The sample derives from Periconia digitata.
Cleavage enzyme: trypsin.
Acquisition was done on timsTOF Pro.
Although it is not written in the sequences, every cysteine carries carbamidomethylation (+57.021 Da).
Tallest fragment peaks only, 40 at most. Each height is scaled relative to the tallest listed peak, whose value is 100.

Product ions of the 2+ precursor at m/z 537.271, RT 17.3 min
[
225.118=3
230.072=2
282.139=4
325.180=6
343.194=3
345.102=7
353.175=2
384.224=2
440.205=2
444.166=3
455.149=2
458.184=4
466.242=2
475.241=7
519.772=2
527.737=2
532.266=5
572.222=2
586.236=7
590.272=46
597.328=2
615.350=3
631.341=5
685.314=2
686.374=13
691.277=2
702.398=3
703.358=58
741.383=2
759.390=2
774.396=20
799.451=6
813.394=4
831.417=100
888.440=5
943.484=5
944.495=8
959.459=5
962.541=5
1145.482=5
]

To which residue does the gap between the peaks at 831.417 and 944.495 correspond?
The gap amounts to 113.078; the matching residue is leucine or isoleucine (L/I) at residue mass 113.084.

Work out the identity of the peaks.
  282.139 b3-H2O+
  343.194 y3-H2O+
  345.102 internal DND
  353.175 b4-H2O+
  458.184 internal IDND
  590.272 y5+
  703.358 y6+
  774.396 y7+
  831.417 y8+
  944.495 y9+

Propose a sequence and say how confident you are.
{"ELGAIDNDVK": "99%"}

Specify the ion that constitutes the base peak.
m/z 831.417 is y8+: the last 8 residues (GAIDNDVK), charge 1+.